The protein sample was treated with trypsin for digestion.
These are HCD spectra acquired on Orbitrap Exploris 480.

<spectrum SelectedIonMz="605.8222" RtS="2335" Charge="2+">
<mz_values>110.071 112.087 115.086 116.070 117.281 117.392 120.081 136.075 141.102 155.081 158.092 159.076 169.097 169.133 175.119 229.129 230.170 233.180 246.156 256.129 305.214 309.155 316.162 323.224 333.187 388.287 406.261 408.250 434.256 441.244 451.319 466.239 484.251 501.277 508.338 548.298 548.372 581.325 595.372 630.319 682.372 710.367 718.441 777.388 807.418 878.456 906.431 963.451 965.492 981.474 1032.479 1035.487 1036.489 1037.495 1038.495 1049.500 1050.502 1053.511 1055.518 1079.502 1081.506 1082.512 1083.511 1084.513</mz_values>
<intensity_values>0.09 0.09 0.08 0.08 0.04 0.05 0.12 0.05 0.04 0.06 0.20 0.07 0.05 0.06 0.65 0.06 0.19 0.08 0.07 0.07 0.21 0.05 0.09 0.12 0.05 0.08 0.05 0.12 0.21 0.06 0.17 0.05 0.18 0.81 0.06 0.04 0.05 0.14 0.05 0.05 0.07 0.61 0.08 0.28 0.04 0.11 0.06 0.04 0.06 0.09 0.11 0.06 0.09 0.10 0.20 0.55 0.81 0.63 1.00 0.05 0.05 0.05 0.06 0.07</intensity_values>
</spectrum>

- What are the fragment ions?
  112.087 -> imm R-NH3, 120.081 -> imm F, 158.092 -> y1-NH3, 175.119 -> y1, 229.129 -> y2-NH3, 246.156 -> y2, 256.129 -> int(PAS), 305.214 -> intact tag, 316.162 -> y3-NH3, 333.187 -> y3, 406.261 -> a1, 434.256 -> b1, 484.251 -> y5-NH3, 501.277 -> y5, 581.325 -> b2, 630.319 -> y6, 682.372 -> a3, 710.367 -> b3, 777.388 -> y7, 807.418 -> b4, 878.456 -> b5, 965.492 -> b6

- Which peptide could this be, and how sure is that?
  - [+304.2071]-EFEPASAR: high

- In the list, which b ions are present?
  b1, b2, b3, b4, b5 and b6.

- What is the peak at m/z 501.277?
  Peak m/z 501.277 -> y5: the last 5 residues (PASAR), charge 1+.

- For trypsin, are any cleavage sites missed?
  No, none.

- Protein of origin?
  Ubiquitin carboxyl-terminal hydrolase 39 (USP39, Q53GS9), residues 53 to 60.